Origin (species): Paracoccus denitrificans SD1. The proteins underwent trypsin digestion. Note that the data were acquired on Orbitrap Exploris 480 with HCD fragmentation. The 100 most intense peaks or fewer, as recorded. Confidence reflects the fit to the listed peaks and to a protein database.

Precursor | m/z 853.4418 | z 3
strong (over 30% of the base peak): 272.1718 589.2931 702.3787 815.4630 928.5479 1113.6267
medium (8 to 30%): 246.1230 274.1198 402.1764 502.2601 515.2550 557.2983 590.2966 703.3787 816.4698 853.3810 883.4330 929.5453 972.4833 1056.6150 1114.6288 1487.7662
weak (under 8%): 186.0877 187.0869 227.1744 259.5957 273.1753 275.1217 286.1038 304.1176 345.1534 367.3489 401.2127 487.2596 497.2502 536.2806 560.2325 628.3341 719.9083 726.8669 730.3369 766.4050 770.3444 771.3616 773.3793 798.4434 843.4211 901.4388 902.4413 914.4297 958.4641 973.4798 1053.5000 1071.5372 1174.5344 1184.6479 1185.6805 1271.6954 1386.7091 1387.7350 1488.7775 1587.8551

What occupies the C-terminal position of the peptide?
The residue is arginine (R).

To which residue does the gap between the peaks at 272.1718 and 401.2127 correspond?
Here the gap is 129.0409, a match for glutamate (E) with its residue mass of 129.0426.

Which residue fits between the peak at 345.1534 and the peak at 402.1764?
Gap: 57.0230 | Match: glycine (G) | Residue mass: 57.0215

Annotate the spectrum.
internal-GQ (186.0877) | internal-II (227.1744) | a2 (246.1230) | y2 (272.1718) | y2 M+1 (273.1753) | b2 (274.1198) | b2 M+1 (275.1217) | b3 (345.1534) | y3 (401.2127) | b4 (402.1764) | b5-H2O (497.2502) | y4 (502.2601) | b5 (515.2550) | y5 (589.2931) | y5 M+1 (590.2966) | y6 (702.3787) | y6 M+1 (703.3787) | b8-H2O (770.3444) | y7-NH3 (798.4434) | y7 (815.4630) | y7 M+1 (816.4698) | b9-H2O (883.4330) | b9 (901.4388) | b9 M+1 (902.4413) | y8 (928.5479) | y8 M+1 (929.5453) | b10 (972.4833) | b10 M+1 (973.4798) | y9 (1056.6150) | b11 (1071.5372) | y10 (1113.6267) | y10 M+1 (1114.6288) | y11 (1184.6479) | y12 (1271.6954) | y13 (1386.7091) | y14 (1487.7662) | y14 M+1 (1488.7775)

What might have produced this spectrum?
SWAGISDAIAVTDSAGQIILSTEPR (99%)